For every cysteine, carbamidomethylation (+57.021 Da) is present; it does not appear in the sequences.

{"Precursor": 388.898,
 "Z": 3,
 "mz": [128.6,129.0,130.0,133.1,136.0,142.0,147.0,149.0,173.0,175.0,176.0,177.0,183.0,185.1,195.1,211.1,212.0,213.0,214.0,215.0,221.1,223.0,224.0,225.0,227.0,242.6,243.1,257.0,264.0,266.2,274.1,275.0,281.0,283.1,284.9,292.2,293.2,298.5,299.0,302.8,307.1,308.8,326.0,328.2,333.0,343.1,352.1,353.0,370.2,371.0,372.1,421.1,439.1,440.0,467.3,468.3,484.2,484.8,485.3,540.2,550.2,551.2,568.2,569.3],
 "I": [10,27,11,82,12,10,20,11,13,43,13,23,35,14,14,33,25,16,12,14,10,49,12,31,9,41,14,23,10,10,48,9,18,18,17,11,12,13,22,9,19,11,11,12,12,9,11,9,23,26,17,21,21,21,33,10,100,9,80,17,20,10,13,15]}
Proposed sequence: KYFEIPLVR, secure
Mods: none
Elemental formula: C57H89N13O13
Monoisotopic mass: 1163.6703 Da
Explained intensity: 22%
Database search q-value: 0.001
Protein: L-lysine 2,3-aminomutase (Tery_4391, Q10WJ5)
Protein's organism: Trichodesmium erythraeum
Order not shown by the fragments: K1-Y2, P6-L7
Labelled peaks: 136.0 -> Y immonium | 175.0 -> y1 | 242.6 -> y4^2 | 264.0 -> a2 | 274.1 -> y2 | 292.2 -> b2 | 439.1 -> b3 | 484.2 -> y4 | 568.2 -> b4

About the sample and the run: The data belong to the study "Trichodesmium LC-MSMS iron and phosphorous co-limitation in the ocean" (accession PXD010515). The sample under study is from Trichodesmium erythraeum IMS101. Sample conditions: strain: IMS101. Proteins were cut into peptides with trypsin. Instrument for these spectra: Orbitrap Fusion. MS2 resolution: low (0.5 m/z tolerance).